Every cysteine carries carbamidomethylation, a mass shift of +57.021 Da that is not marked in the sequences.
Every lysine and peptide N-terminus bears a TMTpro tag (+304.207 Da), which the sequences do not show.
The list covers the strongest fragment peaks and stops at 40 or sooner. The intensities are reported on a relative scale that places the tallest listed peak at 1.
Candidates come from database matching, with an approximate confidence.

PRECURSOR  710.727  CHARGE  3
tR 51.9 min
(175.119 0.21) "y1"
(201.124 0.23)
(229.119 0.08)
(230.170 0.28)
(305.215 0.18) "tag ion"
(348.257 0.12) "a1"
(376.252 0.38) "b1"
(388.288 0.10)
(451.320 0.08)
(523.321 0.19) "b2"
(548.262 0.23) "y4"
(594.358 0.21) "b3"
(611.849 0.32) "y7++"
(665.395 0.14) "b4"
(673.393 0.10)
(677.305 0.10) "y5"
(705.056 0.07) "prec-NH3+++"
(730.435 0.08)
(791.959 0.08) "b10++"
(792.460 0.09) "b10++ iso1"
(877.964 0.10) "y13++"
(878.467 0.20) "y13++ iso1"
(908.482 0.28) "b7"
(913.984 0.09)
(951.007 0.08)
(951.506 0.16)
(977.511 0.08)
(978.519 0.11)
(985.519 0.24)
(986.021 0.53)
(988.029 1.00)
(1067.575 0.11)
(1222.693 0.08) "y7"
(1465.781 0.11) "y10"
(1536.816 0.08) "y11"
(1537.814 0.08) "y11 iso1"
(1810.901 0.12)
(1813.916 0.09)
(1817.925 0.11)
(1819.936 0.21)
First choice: AFAAGADIKEMQNR
Probability correct: 99%
Could also be: none
Formula: C80[13C]14H154N22[15N]4O27S
Theoretical neutral mass: 2129.1549 Da
Explained intensity: 46%
Cleavages seen: 8 of 13
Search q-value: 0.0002
Observed mass: 2129.159 Da

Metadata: The sample was sourced from Mus musculus. Sample conditions: material: heart. The digestion used trypsin. Spectra from Orbitrap Fusion Lumos, fragmentation method HCD.